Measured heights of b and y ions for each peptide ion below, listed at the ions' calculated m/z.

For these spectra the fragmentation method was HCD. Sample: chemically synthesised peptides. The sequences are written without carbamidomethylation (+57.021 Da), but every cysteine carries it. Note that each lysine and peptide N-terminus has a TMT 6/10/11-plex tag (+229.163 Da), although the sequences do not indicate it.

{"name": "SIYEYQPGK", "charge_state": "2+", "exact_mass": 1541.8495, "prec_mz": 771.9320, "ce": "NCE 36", "mzs": [317.2022,376.2757,430.2863,433.2972,530.3500,593.3496,658.4086,722.3922,821.4719,885.4556,950.5145,1013.5141,1113.5778,1167.5884,1226.6619], "intensities": [250,150,250,60,1000,180,90,420,150,250,60,380,130,30,50], "label": ["b1","y1","b2","y2","y3","b3","y4","b4","y5","b5","y6","b6","y7","b8","y8"]}

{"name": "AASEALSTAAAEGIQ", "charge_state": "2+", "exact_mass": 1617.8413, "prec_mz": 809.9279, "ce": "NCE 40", "mzs": [147.0764,260.1605,301.2073,372.2444,459.2765,588.3190,659.3562,772.4402,859.4723,960.5200,1031.5570,1102.5941,1173.6312], "intensities": [380,60,80,80,70,370,1000,370,160,60,70,60,20], "label": ["y1","y2","b1","b2","b3","b4","b5","b6","b7","b8","b9","b10","b11"]}

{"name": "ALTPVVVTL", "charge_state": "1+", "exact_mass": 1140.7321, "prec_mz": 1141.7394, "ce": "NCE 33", "mzs": [301.2073,414.2914,515.3391,627.4076,711.4603,810.5287,909.5970,1010.6448], "intensities": [200,420,1000,80,500,590,400,140], "label": ["b1","b2","b3","y6","b5","b6","b7","b8"]}

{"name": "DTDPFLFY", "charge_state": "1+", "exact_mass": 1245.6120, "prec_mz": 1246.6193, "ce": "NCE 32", "mzs": [345.1971,446.2448,561.2718,658.3245,686.3548,805.3929,918.4770,1065.5454], "intensities": [70,50,1000,60,10,260,240,100], "label": ["b1","b2","b3","b4","y5","b5","b6","b7"]}

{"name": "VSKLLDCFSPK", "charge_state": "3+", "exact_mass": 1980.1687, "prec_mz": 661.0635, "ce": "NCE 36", "mzs": [237.1679,329.2386,376.2757,387.2679,416.2707,443.8099,473.3285,500.3520,557.8654,560.3605,637.8808,707.4290,711.4150,754.9310,826.9760,867.4596,982.4865,1095.5706,1114.7236,1208.6547,1508.8547], "intensities": [33,133,100,133,33,200,600,200,1000,233,200,100,133,233,200,400,167,100,100,33,67], "label": ["y2 2+","b1","y1","b3 2+","b2","b4 2+","y2","b5 2+","b6 2+","y3","b7 2+","y4","b8 2+","b9 2+","y10 2+","y5","y6","y7","b6","y8","b9"]}

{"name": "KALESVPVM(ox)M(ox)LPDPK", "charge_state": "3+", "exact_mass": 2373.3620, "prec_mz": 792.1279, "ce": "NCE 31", "mzs": [343.2077,376.2757,386.2783,399.7498,450.7996,473.3285,494.3156,543.8498,546.7852,587.4281,588.3555,592.3762,641.9104,644.8458,685.4082,715.4281,788.9458,798.4922,845.4878,900.5919,945.5276,951.5276,987.6239,1086.6923,1092.5631,1282.8135,1288.6842,1429.8489], "intensities": [73,61,12,24,49,1000,171,427,37,24,49,73,195,183,890,244,244,85,171,61,49,37,159,512,24,73,37,24], "label": ["y4 2+","y1","b3 2+","y5 2+","b4 2+","y2","b5 2+","b6 2+","y7 2+","b1","y3","b7 2+","b8 2+","y9 2+","y4","b9 2+","b10 2+","y5","b11 2+","b4","y6","b13 2+","b5","b6","y7","b8","y9","b9"]}

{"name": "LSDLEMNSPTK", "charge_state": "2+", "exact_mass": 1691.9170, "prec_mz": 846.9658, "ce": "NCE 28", "mzs": [343.2543,376.2757,545.3132,574.3762,661.4082,775.4511,787.4399,906.4916,918.4804,1032.5233,1119.5553,1148.6183], "intensities": [500,500,1000,750,250,250,500,250,250,250,250,500], "label": ["b1","y1","b3","y3","y4","y5","b5","y6","b6","b7","b8","y8"]}

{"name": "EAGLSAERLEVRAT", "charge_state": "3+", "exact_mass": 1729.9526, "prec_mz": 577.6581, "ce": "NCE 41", "mzs": [120.0655,191.1026,344.7030,347.2037,359.2128,422.7536,430.2499,446.2722,487.2714,522.2878,522.7935,566.3094,575.3148,578.8298,600.3555,622.8515,643.3511,651.3622,686.8808,687.3875,688.3988,692.8853,758.4246,887.4672,1285.6949], "intensities": [210,80,30,70,310,140,220,600,1000,230,210,40,210,110,560,20,530,20,130,550,470,200,230,90,20], "label": ["y1","y2","y6 2+","y3","b1","y7 2+","b2","y4","b3","b8 2+","y9 2+","y10 2+","y5","b9 2+","b4","y11 2+","b10 2+","y12 2+","y13 2+","b5","y6","b11 2+","b6","b7","b10"]}

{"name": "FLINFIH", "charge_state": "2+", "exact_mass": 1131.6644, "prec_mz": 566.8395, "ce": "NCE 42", "mzs": [156.0768,269.1608,377.2386,490.3227,603.4067,717.4497,864.5181], "intensities": [1000,50,310,450,300,450,50], "label": ["y1","y2","b1","b2","b3","b4","b5"]}

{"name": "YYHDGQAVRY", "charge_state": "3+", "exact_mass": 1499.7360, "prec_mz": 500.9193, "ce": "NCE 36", "mzs": [182.0812,338.1823,347.1815,393.2336,404.6950,433.2057,437.2507,473.2305,497.2350,508.2878,532.7536,554.7621,556.2969,636.3464,693.3679,808.3948,865.4042,945.4537], "intensities": [10,40,150,500,260,110,60,30,90,170,40,10,1000,80,450,320,20,30], "label": ["y1","y2","b3 2+","b1","b4 2+","b5 2+","y3","y8 2+","b6 2+","y4","b7 2+","y9 2+","b2","y5","y6","y7","b5","y8"]}

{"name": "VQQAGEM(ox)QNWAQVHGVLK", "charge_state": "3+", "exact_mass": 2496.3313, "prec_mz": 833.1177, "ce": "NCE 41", "mzs": [329.2386,376.2757,391.7579,457.2972,489.3598,505.3214,585.3558,588.4282,645.4497,656.3929,713.4144,782.5086,842.4570,881.5770,989.4924,1009.6356,1080.6727,1117.5509,1231.5939], "intensities": [330,820,220,400,690,20,540,250,1000,520,360,520,740,120,110,30,60,40,70], "label": ["b1","y1","y5 2+","b2","y2","y7 2+","b3","y3","y4","b4","b5","y5","b6","y6","b7","y7","y8","b8","b9"]}

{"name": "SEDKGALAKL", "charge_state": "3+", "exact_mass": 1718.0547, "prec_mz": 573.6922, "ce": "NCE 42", "mzs": [132.1019,317.2022,446.2448,459.7685,488.2792,489.3598,523.7978,560.3969,561.2718,579.9023,580.3398,615.8583,637.4158,673.4810,701.9371,744.5181,801.5396,918.5297,975.5511,1046.5883,1159.6724,1230.7095], "intensities": [20,170,210,60,110,310,420,420,1000,650,220,330,90,260,160,120,220,40,70,90,60,60], "label": ["y1","b1","b2","b4 2+","b5 2+","y2","b6 2+","y3","b3","y7 2+","b7 2+","b8 2+","y8 2+","y4","y9 2+","y5","y6","b4","b5","b6","b7","b8"]}

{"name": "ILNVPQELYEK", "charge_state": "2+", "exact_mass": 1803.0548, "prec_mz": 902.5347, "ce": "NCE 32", "mzs": [343.2543,376.2757,456.3383,505.3183,568.3135,570.3813,668.3817,669.4497,781.4657,910.5083,1023.6036,1038.5669,1135.6196,1234.6881,1299.7510,1348.7310,1428.7936,1461.8151], "intensities": [300,180,200,100,40,610,130,650,110,70,70,30,1000,100,30,140,50,160], "label": ["b1","y1","b2","y2","y7 2+","b3","y3","b4","y4","y5","b7","y6","y7","y8","b9","y9","b10","y10"]}

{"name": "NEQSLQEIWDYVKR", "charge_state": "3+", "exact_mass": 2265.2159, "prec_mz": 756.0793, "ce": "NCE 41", "mzs": [175.1190,344.2131,397.7579,473.2557,532.3768,548.3110,601.3143,604.8531,631.4453,688.3463,794.5086,801.4304,833.4617,909.5355,929.4890,962.0123,1046.5594,1058.5316,1095.6149,1171.6156,1208.6989,1337.7415,1465.8000,1472.7219,1665.9161], "intensities": [489,326,891,359,152,130,641,304,130,1000,587,565,120,391,685,196,272,957,609,348,283,304,239,185,120], "label": ["y1","b1","y4 2+","b2","y2","y6 2+","b3","y7 2+","y3","b4","y4","b5","y11 2+","y5","b6","y13 2+","b13 2+","b7","y6","b8","y7","y8","y9","b10","y11"]}